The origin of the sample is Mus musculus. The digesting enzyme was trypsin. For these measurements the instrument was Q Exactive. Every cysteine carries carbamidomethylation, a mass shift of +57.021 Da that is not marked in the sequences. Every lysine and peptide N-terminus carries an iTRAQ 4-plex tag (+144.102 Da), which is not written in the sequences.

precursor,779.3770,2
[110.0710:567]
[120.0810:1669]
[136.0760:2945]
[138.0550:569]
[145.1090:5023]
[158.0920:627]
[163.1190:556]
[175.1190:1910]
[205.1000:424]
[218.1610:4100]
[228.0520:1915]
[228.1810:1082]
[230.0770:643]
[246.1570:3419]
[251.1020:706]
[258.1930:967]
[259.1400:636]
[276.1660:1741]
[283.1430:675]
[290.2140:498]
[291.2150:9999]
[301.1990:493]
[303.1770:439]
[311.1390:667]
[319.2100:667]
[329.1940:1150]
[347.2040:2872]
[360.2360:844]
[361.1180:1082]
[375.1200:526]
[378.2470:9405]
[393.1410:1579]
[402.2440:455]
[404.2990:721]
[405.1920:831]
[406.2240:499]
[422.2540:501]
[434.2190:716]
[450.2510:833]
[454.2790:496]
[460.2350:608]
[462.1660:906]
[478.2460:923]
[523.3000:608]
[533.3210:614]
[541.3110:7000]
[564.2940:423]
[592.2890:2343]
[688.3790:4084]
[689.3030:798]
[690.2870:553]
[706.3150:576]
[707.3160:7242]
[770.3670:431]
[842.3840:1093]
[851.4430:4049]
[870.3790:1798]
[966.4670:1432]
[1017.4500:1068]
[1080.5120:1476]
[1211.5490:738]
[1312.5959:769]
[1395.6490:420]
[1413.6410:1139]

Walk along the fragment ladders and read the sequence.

Precursor: m/z 779.3770; charge: 2+; neutral mass: 1556.739 Da.

The y-ion series, read from the C-terminus, with a start of 19.018 (water plus a proton):
y1 291.2150: +272.1972 = K(+144.10)
y2 378.2470: +87.0320 = S
y3 541.3110: +163.0640 = Y
y4 688.3790: +147.0680 = F
y5 851.4430: +163.0640 = Y
y6 966.4670: +115.0240 = D
y7 1080.5120: +114.0450 = N
y8 1211.5490: +131.0370 = M
y9 1312.5959: +101.0469 = T
From: last y ion; to: whole peptide (MH+); difference: 245.15 = T with the terminal +144.10

b series from the N-terminal end, starting value H+ (1.007):
b1 246.1570: +245.1497 = T with the terminal +144.10
b2 347.2040: +101.0470 = T
b3 478.2460: +131.0420 = M
b4 592.2890: +114.0430 = N
b5 707.3160: +115.0270 = D
b6 870.3790: +163.0630 = Y
b7 1017.4500: +147.0710 = F
Going from the last b ion to the whole peptide (MH+ minus water): 522.29 = unidentified residues

Match = TTMNDYFYSK, mass (calc.) = 1556.742 Da.

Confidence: almost certain
Assignments:
120.0810: Imm-F
136.0760: Imm-Y
145.1090: tag ion
218.1610: a1
230.0770: internal-ND
246.1570: b1
251.1020: internal-YS
283.1430: internal-YF-28
291.2150: y1
311.1390: internal-YF
319.2100: a2
329.1940: b2-18
347.2040: b2
360.2360: y2-18
361.1180: internal-MND
378.2470: y2
393.1410: internal-NDY
450.2510: a3
460.2350: b3-18
462.1660: internal-TMND
478.2460: b3
523.3000: y3-18
541.3110: y3
564.2940: a4
592.2890: b4
688.3790: y4
689.3030: b5-18
690.2870: b5-17
707.3160: b5
770.3670: precursor-18(2+)
842.3840: a6
851.4430: y5
870.3790: b6
966.4670: y6
1017.4500: b7
1080.5120: y7
1211.5490: y8
1312.5959: y9